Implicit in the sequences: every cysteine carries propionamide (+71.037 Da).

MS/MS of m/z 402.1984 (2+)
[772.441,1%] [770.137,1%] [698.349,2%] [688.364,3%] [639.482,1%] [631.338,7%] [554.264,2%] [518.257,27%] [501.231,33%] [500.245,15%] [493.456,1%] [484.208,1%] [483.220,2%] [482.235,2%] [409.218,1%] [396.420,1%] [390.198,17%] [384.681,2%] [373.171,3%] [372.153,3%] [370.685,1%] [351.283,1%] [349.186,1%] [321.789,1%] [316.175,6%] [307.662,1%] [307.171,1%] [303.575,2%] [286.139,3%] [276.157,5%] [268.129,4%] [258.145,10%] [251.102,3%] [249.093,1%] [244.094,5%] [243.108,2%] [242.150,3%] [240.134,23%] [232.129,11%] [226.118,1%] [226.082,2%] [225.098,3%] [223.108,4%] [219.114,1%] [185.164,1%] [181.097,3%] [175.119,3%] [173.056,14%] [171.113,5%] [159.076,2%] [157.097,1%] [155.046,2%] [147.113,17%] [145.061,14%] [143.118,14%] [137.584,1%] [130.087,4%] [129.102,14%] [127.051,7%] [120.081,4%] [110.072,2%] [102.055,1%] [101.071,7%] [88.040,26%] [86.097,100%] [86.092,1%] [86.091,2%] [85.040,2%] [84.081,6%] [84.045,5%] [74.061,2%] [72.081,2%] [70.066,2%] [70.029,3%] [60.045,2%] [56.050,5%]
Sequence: DGLQNEK 0.99
Mods: none; Elemental formula: C32H54N10O14; Monoisotopic mass: 802.3821 Da; Mass error: +0.2 ppm; Explained intensity: 76%
Matched peaks:
147.11 → y1
276.16 → y2
390.20 → y3
518.26 → y4
631.34 → y5
316.18 → y5(2+)
688.36 → y6
173.06 → b2
286.14 → b3
129.10 → y1-H2O
130.09 → y1-NH3
373.17 → y3-NH3
500.25 → y4-H2O
501.23 → y4-NH3
307.17 → y5-H2O(2+)
307.66 → y5-NH3(2+)
155.05 → b2-H2O
268.13 → b3-H2O
88.04 → a1
145.06 → a2
258.15 → a3
143.12 → internal-GL-CO
171.11 → internal-GL
226.08 → internal-NE-H2O
242.15 → internal-LQ
243.11 → internal-QN
244.09 → internal-NE
372.15 → internal-QNE
84.05 → immonium E-H2O
84.08 → immonium K-NH3
86.10 → immonium L/I
101.07 → immonium Q
102.06 → immonium E

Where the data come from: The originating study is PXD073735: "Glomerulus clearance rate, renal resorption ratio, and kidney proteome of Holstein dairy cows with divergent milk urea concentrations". Origin (species): Bos taurus. The sample: strain: German Holstein; material: kidney cortex and medulla; medium: total mixed ration, 15% crude protein. Protein cleavage by trypsin. Spectra were acquired on Q Exactive HF.